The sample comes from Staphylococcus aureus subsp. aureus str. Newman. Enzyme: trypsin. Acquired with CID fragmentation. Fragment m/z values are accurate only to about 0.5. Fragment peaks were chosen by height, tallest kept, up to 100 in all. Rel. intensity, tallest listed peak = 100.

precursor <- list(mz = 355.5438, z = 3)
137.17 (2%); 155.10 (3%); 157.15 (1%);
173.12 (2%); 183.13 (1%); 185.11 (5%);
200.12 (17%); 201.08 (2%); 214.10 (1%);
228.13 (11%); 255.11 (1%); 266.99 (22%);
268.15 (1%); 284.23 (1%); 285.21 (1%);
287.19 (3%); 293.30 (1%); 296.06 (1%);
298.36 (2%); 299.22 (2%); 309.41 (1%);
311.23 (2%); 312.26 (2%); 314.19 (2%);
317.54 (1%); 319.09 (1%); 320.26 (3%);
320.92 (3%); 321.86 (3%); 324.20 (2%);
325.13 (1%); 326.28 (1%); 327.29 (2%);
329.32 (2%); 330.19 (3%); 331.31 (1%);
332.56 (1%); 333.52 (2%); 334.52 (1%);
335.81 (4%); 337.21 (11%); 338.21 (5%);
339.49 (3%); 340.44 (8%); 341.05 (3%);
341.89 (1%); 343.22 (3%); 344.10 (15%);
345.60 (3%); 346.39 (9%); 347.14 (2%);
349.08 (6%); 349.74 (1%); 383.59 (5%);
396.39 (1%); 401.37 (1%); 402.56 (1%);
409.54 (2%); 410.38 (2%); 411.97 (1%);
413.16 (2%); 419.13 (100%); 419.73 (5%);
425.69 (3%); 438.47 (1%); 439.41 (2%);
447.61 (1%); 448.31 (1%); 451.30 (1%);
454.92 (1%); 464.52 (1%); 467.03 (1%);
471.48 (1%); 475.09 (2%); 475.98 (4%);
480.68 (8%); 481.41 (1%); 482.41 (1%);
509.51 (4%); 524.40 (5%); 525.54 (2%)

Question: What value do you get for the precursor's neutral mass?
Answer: The expression (m/z − 1.00728) × 3 evaluates to 1063.610 Da.

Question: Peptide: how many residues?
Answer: 10 residues in total.

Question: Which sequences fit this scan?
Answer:
* NIASGSITK[Label:13C(6)15N(2)]R[Label:13C(6)15N(4)], probability 99%

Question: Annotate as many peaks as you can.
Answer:
- 185.11: y1
- 200.12: a2
- 228.13: b2
- 419.13: y8^2

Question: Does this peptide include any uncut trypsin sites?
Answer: None were missed.

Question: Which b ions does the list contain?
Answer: b2.

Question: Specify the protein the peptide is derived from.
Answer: Phosphoribosylaminoimidazole-succinocarboxamide synthase (purC, A6QFS5), residues 92 to 101.

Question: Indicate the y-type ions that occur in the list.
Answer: y1 and y8.